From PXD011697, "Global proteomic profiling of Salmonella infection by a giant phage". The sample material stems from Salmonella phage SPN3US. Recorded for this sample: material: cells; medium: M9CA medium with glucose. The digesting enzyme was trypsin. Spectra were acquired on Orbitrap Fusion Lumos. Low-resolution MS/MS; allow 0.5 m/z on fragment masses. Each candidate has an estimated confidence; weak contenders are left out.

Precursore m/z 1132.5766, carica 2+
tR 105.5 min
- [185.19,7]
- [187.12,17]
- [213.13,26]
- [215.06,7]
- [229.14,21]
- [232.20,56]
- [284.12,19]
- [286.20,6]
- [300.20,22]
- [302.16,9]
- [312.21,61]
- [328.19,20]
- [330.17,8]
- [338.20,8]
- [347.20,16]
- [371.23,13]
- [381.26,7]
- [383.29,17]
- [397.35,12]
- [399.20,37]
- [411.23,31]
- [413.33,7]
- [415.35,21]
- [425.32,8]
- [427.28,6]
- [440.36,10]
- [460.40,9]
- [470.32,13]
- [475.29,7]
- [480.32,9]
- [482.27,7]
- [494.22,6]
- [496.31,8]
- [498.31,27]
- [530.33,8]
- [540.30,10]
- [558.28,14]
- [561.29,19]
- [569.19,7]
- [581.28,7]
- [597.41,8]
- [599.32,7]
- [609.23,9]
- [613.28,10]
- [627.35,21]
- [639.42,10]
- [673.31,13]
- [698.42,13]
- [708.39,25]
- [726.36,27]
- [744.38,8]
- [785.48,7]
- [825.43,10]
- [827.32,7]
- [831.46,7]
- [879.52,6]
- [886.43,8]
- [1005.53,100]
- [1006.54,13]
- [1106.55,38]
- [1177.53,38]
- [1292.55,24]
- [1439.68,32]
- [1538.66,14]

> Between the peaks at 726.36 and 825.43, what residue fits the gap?
That is a gap of 99.07, so it matches valine (V) (residue mass 99.07).

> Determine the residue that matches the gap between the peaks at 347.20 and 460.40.
Between the peaks lies a gap of 113.20, matching leucine or isoleucine (L/I), for which the residue mass is 113.08.

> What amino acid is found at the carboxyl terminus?
Residue: arginine (R).

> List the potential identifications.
{"LDVSPDVVFDATPSLFTLDGR": "99%"}

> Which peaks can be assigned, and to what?
* 215.06 = y2-NH3
* 229.14 = b2
* 232.20 = y2
* 300.20 = a3
* 328.19 = b3
* 330.17 = y3-NH3
* 347.20 = y3
* 397.35 = b4-H2O
* 415.35 = b4
* 460.40 = y4
* 494.22 = b5-H2O
* 561.29 = y5
* 599.32 = a6
* 609.23 = b6-H2O
* 627.35 = b6
* 698.42 = a7
* 708.39 = y6 or b7-H2O
* 726.36 = b7
* 825.43 = b8
* 1005.53 = y9
* 1006.54 = y9+i
* 1106.55 = y10
* 1177.53 = y11
* 1292.55 = y12
* 1439.68 = y13
* 1538.66 = y14 or b15-H2O